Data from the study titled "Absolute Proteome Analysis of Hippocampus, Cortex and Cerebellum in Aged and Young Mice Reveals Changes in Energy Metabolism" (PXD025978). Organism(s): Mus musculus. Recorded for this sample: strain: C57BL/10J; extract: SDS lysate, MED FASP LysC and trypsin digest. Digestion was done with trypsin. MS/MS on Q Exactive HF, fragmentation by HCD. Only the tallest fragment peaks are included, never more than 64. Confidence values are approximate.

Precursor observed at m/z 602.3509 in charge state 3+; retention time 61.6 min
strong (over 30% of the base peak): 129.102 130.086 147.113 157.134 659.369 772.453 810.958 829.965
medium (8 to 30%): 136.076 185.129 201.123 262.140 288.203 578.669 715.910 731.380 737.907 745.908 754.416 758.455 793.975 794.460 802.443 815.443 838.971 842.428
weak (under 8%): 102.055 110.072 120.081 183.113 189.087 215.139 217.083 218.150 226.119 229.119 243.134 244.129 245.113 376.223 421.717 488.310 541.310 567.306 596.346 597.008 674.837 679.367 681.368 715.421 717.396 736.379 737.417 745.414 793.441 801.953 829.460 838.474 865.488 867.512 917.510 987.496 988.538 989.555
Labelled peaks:
m/z 147.113: y(1)
m/z 262.140: y(2)
m/z 488.310: y(4)
m/z 917.510: y(8)
m/z 988.538: y(9)
m/z 754.416: y(13)++
m/z 810.958: y(14)++
m/z 578.669: y(15)+++
m/z 185.129: b(2)
m/z 659.369: b(12)++
m/z 715.910: b(13)++
m/z 772.453: b(14)++
m/z 829.965: b(15)++
m/z 129.102: y(1)-H2O
m/z 130.086: y(1)-NH3
m/z 244.129: y(2)-H2O
m/z 245.113: y(2)-NH3
m/z 745.414: y(13)-H2O++
m/z 745.908: y(13)-NH3++
m/z 801.953: y(14)-H2O++
m/z 802.443: y(14)-NH3++
m/z 157.134: a(2)
m/z 596.346: p-H2O+++
m/z 183.113: int. TV-H2O
m/z 201.123: int. TV
m/z 229.119: int. DI
m/z 136.076: immonium Y
Best candidate: ALLYRTVATGRDIIDK - 0.99
Modified residues: none | Molecular formula: C80H137N23O24 | Calculated mass: 1804.0207 Da | Backbone bonds with an ion: 9 of 15 | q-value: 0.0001 | Protein: Unconventional myosin-Id (Myo1d, Q5SYD0) | Species: Mus musculus | Neutral mass: 1804.031 Da | Order not shown by the fragments: Y4-V7, T9-D12